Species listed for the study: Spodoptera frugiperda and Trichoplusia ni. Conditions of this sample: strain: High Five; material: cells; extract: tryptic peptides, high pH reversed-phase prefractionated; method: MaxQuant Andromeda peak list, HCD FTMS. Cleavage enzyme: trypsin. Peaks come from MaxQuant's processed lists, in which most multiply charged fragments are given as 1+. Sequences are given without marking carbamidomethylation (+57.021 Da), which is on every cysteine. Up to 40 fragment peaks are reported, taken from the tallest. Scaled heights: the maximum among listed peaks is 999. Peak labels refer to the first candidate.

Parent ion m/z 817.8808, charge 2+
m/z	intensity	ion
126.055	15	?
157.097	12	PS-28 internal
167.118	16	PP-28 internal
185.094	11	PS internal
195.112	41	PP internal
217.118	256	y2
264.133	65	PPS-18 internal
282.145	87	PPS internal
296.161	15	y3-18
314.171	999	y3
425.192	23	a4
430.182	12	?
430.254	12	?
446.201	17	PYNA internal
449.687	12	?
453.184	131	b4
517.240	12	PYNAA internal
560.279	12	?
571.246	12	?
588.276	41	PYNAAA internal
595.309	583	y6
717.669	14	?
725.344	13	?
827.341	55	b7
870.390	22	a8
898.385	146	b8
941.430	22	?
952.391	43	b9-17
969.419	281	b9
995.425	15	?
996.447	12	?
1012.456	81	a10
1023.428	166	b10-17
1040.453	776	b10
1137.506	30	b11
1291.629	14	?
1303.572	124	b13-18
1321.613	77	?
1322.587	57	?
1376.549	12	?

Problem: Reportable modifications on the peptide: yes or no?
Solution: No, nothing to report.

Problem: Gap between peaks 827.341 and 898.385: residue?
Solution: Gap of 71.044 observed, consistent with residue mass 71.037 for alanine (A).

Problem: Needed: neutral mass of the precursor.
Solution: Result 1633.747 Da; calc: (m/z − 1.00728) × 2.

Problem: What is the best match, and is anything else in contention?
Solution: NSNHPYNAAAPPSPPT - 99%

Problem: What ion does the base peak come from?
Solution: You are looking at y3 at m/z 314.171, which corresponds to the last 3 residues (PPT), charge 1+.

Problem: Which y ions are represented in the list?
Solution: y2, y3 and y6.